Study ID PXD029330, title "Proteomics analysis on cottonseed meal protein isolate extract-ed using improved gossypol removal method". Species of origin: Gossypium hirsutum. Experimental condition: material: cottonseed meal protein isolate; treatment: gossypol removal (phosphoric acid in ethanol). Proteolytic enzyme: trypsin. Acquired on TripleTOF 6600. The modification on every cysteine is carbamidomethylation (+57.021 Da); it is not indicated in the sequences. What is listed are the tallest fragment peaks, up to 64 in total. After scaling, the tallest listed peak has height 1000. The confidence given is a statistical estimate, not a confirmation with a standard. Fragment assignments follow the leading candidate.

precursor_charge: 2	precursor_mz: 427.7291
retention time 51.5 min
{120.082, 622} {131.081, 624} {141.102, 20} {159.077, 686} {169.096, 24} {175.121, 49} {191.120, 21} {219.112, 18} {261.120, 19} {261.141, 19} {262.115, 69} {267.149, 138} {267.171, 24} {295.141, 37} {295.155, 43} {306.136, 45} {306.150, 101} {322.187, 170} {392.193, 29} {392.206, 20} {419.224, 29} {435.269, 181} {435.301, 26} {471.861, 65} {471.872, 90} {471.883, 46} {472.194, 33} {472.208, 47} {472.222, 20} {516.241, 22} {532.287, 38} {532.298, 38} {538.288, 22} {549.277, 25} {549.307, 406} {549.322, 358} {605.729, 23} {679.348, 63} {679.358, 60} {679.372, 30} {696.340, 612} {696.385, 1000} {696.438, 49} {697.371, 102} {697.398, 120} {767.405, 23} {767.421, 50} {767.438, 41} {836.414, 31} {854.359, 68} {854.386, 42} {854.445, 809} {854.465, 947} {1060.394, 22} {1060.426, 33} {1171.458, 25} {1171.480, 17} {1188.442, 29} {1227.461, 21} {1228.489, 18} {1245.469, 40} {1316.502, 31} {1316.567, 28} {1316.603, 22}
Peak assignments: 175.121 y1 +R; 322.187 y2 +F; 435.269 y3 +L; 549.307 y4 +N; 696.385 y5 +F; 767.421 y6 +A; 159.077 b2 +SA; 306.150 b3 +F; 532.287 y4-NH3; 679.358 y5-NH3; 516.241 b5-NH3; 131.081 a2; 419.224 prec-NH3(2+); 191.120 internal AF-CO; 219.112 internal AF; 120.082 imm(F)
Candidate: SAFNLFR (near certain, 99%)
PTMs: none | Calculated monoisotopic mass: 853.4446 Da | Error: -1.2 ppm | Share of listed intensity explained: 48% | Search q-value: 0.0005 | Precursor neutral mass: 853.444 Da | Order taken from the database: none